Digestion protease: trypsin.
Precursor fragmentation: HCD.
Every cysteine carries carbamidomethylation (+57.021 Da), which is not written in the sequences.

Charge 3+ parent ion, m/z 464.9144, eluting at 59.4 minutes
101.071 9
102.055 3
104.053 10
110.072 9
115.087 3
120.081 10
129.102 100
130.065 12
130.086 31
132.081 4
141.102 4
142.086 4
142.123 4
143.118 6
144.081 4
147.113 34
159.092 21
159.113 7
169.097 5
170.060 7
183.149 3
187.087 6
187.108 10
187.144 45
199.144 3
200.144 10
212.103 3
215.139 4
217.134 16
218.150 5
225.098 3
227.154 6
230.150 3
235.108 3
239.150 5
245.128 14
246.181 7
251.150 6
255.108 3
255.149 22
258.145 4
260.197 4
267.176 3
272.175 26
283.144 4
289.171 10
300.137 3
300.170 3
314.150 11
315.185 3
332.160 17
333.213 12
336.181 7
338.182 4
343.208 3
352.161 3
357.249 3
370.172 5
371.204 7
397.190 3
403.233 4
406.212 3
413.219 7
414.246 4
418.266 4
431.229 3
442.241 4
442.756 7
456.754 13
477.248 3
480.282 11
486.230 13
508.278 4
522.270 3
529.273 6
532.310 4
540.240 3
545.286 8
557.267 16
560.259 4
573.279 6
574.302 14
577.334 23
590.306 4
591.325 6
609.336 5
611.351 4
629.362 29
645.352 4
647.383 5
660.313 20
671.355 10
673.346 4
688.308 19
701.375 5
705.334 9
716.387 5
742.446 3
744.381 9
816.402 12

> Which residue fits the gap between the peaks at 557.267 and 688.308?
The two peaks differ by 131.041; this matches methionine (M), residue mass 131.040.

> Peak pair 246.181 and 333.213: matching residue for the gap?
Gap of 87.032 observed, consistent with residue mass 87.032 for serine (S).

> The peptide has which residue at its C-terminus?
K, lysine.

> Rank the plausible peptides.
  DVRDAMKPFSVK 99%

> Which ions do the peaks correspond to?
imm M 104.053
imm F 120.081
y_1-H2O 129.102
y_1-NH3 130.086
y_1 147.113
a_2 187.108
b_4-NH3++ 235.108
y_2 246.181
y_5++ 289.171
internal PFS-H2O 314.150
internal PFS 332.160
y_3 333.213
a_3 343.208
b_3 371.204
internal PFSV 431.229
internal VRDA 442.241
y_4 480.282
b_4 486.230
a_5 529.273
b_5-NH3 540.240
b_5 557.267
y_5 577.334
a_6 660.313
b_6 688.308
b_7 816.402
Probably co-isolated: IHSITGLPPAMQK (3+, m/z 464.93): b_2 251.150, b_3 338.182, y_3 406.212, y_4 477.248, y_5 574.302, b_6 609.336, y_6 671.355